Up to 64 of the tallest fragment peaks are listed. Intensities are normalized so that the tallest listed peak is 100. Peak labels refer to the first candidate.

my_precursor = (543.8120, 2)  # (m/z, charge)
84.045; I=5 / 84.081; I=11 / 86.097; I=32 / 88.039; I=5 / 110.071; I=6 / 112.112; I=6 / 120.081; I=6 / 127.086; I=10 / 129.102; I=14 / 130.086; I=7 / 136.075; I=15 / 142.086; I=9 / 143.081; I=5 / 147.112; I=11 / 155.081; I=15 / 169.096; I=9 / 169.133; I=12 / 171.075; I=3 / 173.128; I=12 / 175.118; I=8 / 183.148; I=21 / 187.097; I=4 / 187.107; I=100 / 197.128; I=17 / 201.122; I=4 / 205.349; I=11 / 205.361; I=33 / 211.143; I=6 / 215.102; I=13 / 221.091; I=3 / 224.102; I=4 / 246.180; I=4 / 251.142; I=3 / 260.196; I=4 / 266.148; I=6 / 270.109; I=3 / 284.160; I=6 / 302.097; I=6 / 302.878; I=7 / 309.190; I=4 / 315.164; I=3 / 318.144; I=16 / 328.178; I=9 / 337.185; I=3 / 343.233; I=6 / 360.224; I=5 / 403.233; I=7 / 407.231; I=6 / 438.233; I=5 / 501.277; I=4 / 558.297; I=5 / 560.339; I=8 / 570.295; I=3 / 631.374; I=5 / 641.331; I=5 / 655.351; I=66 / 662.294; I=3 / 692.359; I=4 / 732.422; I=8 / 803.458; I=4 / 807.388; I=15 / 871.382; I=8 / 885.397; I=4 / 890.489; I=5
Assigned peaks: 147.11: y1, 246.18: y2, 360.22: y3, 560.34: y5, 631.37: y6, 732.42: y7, 803.46: y8, 890.49: y9, 197.13: b2, 284.16: b3, 129.10: y1-H2O, 130.09: y1-NH3, 266.15: b3-H2O, 337.19: b4-H2O, 438.23: b5-H2O, 112.11: a1, 169.13: a2, 315.16: internal-SIN, 84.08: imm. K-NH3, 86.10: imm. L/I
Sequence: (+26)-LGSATASINVK, probability 85%
Modified residues: an acetaldehyde adduct on the N-terminus | Precursor mass error: +1.3 ppm | Protein: Titin (Ttn, A2ASS6)

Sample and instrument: Derived from Mus musculus. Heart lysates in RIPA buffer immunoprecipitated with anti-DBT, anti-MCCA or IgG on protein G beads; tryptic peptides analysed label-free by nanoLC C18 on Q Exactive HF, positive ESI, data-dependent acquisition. Conditions of this sample: genotype: wild type; treatment: anti-MCCA antibody pull-down. Digest: trypsin. Fragmentation used: HCD.